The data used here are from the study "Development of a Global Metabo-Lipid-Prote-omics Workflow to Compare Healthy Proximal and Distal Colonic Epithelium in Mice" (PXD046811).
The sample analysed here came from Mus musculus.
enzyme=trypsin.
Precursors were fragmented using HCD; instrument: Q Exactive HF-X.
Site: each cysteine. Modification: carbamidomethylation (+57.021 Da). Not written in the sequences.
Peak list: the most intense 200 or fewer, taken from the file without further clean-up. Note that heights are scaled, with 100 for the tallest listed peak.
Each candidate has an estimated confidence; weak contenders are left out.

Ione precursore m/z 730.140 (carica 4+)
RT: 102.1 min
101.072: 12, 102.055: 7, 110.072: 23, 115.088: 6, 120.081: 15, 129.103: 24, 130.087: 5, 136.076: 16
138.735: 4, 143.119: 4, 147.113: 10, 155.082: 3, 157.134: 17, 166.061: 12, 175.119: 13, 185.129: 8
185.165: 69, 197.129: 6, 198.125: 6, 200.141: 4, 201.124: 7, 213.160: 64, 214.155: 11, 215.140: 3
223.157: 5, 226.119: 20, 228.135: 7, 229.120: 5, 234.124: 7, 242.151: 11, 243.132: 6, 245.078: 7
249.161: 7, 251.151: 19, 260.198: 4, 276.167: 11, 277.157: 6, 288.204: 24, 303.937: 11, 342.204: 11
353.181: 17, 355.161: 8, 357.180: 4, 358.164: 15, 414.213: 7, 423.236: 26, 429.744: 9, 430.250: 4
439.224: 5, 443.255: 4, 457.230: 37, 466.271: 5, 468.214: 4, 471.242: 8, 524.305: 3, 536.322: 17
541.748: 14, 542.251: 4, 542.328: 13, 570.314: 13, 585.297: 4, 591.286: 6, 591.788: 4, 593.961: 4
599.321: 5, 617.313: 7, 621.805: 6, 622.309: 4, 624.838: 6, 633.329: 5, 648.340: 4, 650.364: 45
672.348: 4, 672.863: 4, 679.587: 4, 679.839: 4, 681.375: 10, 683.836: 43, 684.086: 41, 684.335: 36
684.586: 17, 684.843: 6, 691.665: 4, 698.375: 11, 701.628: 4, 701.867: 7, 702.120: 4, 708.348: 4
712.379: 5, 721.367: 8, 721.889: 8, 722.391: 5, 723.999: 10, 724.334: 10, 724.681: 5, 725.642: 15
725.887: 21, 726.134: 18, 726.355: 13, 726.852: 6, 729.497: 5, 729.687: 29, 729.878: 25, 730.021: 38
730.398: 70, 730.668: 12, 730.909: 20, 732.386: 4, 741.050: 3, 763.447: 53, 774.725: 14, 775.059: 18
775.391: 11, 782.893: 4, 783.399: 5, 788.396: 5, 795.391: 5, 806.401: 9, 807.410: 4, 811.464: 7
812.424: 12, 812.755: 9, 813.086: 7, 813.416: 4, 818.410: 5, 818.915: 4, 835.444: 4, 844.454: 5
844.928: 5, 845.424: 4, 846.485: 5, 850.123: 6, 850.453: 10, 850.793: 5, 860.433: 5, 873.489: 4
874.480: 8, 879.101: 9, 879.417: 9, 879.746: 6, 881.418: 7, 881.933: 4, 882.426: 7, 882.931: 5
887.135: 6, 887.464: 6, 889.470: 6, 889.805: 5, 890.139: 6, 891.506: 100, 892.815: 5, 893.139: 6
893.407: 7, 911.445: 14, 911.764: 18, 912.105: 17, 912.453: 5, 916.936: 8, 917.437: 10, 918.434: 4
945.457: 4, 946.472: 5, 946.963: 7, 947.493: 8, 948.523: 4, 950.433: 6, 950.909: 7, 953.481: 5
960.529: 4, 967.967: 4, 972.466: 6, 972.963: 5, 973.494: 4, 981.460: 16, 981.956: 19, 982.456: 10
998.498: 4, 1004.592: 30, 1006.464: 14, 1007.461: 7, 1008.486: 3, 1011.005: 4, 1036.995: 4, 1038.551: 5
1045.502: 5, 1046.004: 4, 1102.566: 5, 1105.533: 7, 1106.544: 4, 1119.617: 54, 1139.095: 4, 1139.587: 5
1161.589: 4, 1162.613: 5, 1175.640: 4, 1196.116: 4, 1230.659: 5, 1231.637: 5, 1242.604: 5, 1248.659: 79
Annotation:
m/z 101.07: a1
m/z 102.06: Imm-E
m/z 129.10: y1-18
m/z 130.09: y1-17
m/z 136.08: Imm-Y
m/z 147.11: y1
m/z 214.16: a2
m/z 242.15: b2
m/z 353.18: b3-17
m/z 429.74: y7^2+
m/z 466.27: b4-17
m/z 725.64: prec-18^4+
m/z 725.89: prec-17^4+
m/z 726.13: prec-17^4+ M+1
m/z 726.36: y12^2+
m/z 726.85: y12^2+ M+1
m/z 741.05: y19^3+
m/z 774.73: y20^3+
m/z 775.06: y20^3+ M+1
m/z 775.39: y20^3+ M+2
m/z 782.89: y13^2+
m/z 783.40: y13^2+ M+1
m/z 812.42: y21^3+
m/z 812.76: y21^3+ M+1
m/z 813.09: y21^3+ M+2
m/z 813.42: y21^3+ M+3
m/z 818.41: y14^2+
m/z 818.92: y14^2+ M+1
m/z 850.12: y22^3+
m/z 850.45: y22^3+ M+1
m/z 850.79: y22^3+ M+2
m/z 892.82: y23^3+
m/z 946.96: y16^2+
m/z 973.49: y8
m/z 1011.01: y17^2+
m/z 1102.57: y9
m/z 1161.59: y20^2+
Ranked matches: {"QLQLITSLKEQAIGEYEDLRAENQK": "good"}
Molecular formula: C126H209N35O44
Monoisotopic mass: 2916.5193 Da
Intensity explained: 15%
Source protein: Shootin-1 (Shtn1, Q8K2Q9)
Position in protein: 9-33
Taxon: Mus musculus
Precursor neutral mass: 2916.531 Da
Probably co-isolated: VLEDIQLNLFTR (2+, m/z 730.91): y1 175.12, b2 213.16, y2 276.17, b3 342.20, y3 423.24, b4 457.23, y4 536.32, b5 570.31, y5 650.36, b6 698.38, y6 763.45, b7 811.46, y7 891.51, y8 1004.59, y9 1119.62, y10 1248.66